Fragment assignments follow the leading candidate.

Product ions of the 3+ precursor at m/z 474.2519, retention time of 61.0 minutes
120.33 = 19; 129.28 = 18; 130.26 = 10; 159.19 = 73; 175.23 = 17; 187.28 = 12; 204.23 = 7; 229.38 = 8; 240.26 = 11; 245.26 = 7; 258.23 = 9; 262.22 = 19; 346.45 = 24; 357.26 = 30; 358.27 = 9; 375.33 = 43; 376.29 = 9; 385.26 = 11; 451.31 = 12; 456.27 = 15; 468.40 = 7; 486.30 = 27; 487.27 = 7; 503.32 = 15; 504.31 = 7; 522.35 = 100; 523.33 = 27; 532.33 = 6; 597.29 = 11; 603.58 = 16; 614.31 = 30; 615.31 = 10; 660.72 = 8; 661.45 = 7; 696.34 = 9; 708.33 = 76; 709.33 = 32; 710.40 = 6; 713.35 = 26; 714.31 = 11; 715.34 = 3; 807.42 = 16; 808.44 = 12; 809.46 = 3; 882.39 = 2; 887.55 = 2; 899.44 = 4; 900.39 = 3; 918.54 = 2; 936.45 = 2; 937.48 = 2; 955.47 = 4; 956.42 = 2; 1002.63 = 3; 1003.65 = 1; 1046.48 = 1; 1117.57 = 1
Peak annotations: 175.23 -> y1, 262.22 -> y2, 375.33 -> y3, 522.35 -> y4, 708.33 -> y5, 807.42 -> y6, 258.23 -> b2, 486.30 -> b4, 614.31 -> b5, 713.35 -> b6, 899.44 -> b7, 1046.48 -> b8, 245.26 -> y2-NH3, 918.54 -> y7-NH3, 240.26 -> b2-H2O, 357.26 -> b6^2 or y3-H2O, 159.19 -> immonium W, 376.29 -> y3 iso1, 487.27 -> b4 iso1, 523.33 -> y4 iso1, 615.31 -> b5 iso1, 709.33 -> y5 iso1, 714.31 -> b6 iso1, 900.39 -> b7 iso1
Ranking:
* KEPMQVWFLSR	99%
Modifications: none
Theoretical neutral mass: 1419.7333 Da
Share of listed intensity explained: 68%
Bond coverage: 8 of 10
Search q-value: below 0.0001
Neutral mass: 1419.734 Da

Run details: Sampled organism(s): Mus musculus. Sample conditions: strain: Swiss; material: brain synaptic membrane fraction; time: postnatal day 15. Cleavage enzyme: trypsin. Fragmentation: HCD; instrument: Orbitrap Fusion. Fragment tolerance: 0.5 m/z.